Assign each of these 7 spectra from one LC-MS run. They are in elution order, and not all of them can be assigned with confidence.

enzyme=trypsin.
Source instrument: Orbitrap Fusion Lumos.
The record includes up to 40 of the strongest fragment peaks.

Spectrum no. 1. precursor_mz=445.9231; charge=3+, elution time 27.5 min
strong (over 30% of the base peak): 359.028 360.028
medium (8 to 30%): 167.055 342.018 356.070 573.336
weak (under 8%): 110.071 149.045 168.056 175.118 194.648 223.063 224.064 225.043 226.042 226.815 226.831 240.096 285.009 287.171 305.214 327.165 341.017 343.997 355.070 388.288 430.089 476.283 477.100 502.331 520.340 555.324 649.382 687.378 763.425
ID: K[TMTpro]SENPSITR, 90%
Intensity explained: 19%; Organism: Bdellovibrio bacteriovorus
Assigned peaks:
y(5): 573.336
y(4): 476.283
intact tag: 305.214
y(5)++: 287.171
b(2)-H2O: 502.331
b(2): 520.340
b(3): 649.382
y(6): 687.378
b(4): 763.425
y(1): 175.118
y(5)-H2O: 555.324

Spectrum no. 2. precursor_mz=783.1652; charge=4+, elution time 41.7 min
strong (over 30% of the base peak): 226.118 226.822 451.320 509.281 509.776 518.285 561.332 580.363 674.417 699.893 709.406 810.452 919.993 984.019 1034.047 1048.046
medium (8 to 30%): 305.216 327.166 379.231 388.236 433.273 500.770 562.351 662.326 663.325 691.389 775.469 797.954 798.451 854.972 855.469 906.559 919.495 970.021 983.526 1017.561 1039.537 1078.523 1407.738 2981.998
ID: [TMTpro]-QQITQNPQRPVNEQ[Deamidated]QPQTEEK[TMTpro], 35%; [TMTpro]-QQITQNPQRPVNEQQ[Deamidated]PQTEEK[TMTpro], 30%; [TMTpro]-QQITQNPQRPVN[Deamidated]EQQPQTEEK[TMTpro], 30%
Organism: Bdellovibrio bacteriovorus
Assigned peaks, assuming the first:
b(15)++: 1048.046
y(4): 810.452
y(2): 580.363
b(14)++: 984.019
y(1): 451.320
y(6)++: 518.285
y(3): 709.406
b(13)++ 13C: 919.993
int PQ: 226.118
b(2): 561.332
b(3): 674.417
b(9)++: 699.893
y(6)-H2O++: 509.281
y(6)-NH3++: 509.776
b(13)++: 919.495
b(6): 1017.561
b(1): 433.273
b(12)++ 13C: 855.469
b(15)-NH3++: 1039.537
int PQT: 327.166
b(11)++ 13C: 798.451
b(4): 775.469
y(2)-H2O: 562.351
b(12)++: 854.972
b(11)++: 797.954
intact tag: 305.216
y(3)-H2O: 691.389

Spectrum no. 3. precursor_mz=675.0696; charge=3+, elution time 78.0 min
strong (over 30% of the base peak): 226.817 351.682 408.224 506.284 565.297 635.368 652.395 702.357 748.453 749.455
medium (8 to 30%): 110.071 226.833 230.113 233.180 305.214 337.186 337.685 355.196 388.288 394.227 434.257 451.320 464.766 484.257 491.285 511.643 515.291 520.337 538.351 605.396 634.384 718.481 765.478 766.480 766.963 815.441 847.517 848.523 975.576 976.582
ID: [TMTpro]-EMHLLTAK[TMTpro]PVLY, 99%
Intensity explained: 41%; Organism: Bdellovibrio bacteriovorus
Assigned peaks:
b(3)++: 351.682
b(2): 565.297
b(4)++: 408.224
b(3): 702.357
b(6)-H2O++: 506.284
Imm-H: 110.071
int TAK[TMTpro]: 605.396
intact tag: 305.214
b(8)++: 766.963
b(5)++: 464.766
b(4): 815.441
b(1): 434.257
int LTAK[TMTpro]: 718.481
b(6)++: 515.291
y(4): 491.285

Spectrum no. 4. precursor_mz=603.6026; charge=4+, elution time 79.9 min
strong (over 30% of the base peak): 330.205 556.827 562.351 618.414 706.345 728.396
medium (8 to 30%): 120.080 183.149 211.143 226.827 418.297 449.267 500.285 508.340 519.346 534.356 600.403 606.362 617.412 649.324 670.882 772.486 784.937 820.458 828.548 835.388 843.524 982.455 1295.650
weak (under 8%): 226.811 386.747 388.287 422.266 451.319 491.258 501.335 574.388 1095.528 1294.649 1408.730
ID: [TMTpro]-GSLPIALDEVIT[Dehydrated]DGHK[TMTpro]R, 45%; [TMTpro]-GSLPIALDEVITD[Dehydrated]GHK[TMTpro]R, 40%; other, 15%
Assigned peaks, assuming the first:
b(3): 562.351
y(10)++: 728.396
y(7)++: 556.827
y(9)++: 670.882
y(12)++: 820.458
y(8)++: 606.362
y(11)++: 784.937
b(5): 772.486
b(6): 843.524
b(2): 449.267
int LP-CO: 183.149
y(6)++: 500.285
int LP: 211.143
a(3): 534.356

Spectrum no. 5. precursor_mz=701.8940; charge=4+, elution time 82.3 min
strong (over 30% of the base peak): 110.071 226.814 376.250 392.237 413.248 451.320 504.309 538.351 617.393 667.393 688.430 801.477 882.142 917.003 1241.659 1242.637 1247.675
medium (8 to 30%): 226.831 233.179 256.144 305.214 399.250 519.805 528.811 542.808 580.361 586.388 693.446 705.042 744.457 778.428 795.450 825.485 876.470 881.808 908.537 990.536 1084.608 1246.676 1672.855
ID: [TMTpro]-AQIAHFFEH[Oxidation]YK[TMTpro]DLEK[TMTpro], 70%; other, 30%
Assigned peaks:
b(4): 688.430
b(2): 504.309
b(5)++: 413.248
Imm-H: 110.071
y(1): 451.320
b(3): 617.393
b(1): 376.250
y(9)++: 917.003
y(10)++: 990.536
y(3): 693.446
y(2): 580.361
intact tag: 305.214
b(5): 825.485

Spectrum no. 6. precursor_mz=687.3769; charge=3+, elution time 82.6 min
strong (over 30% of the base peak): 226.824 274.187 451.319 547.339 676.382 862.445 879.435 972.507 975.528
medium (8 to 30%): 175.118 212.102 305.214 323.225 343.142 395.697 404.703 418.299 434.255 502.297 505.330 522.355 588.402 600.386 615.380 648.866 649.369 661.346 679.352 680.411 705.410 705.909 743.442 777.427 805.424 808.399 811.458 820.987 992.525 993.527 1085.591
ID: [TMTpro]-EIEEGLINN[Deamidated]QILDVR, 60%; [TMTpro]-EIEEGLIN[Deamidated]NQILDVR, 35%
Assigned peaks, assuming the first:
b(5): 862.445
y(2): 274.187
y(8): 972.507
b(3): 676.382
b(6): 975.528
b(2): 547.339
b(1): 434.255
y(4): 502.297
b(4): 805.424
y(1): 175.118
a(4): 777.427
intact tag: 305.214
y(9): 1085.591
y(5): 615.380
y(6): 743.442

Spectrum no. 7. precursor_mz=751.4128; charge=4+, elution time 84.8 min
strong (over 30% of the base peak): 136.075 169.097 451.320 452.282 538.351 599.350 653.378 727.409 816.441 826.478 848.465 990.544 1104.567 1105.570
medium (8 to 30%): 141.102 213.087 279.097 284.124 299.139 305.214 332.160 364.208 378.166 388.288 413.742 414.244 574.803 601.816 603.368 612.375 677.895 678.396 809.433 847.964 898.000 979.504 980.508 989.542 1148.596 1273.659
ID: [TMTpro]-AAAIAVIHTAMPAGDVWTIDQN[Deamidated]K[TMTpro], 30%; [TMTpro]-AAAIAVIHTAMPAGDVWTIDQ[Deamidated]NK[TMTpro], 10%; other, 60%
Assigned peaks, assuming the first:
y(1): 451.320
b(17)++: 990.544
b(15)++ 13C: 848.465
y(4): 809.433
b(11)++ 13C: 678.396
b(15)++: 847.964
b(11)++: 677.895
b(10)++: 612.375
intact tag: 305.214
b(10)-H2O++: 603.368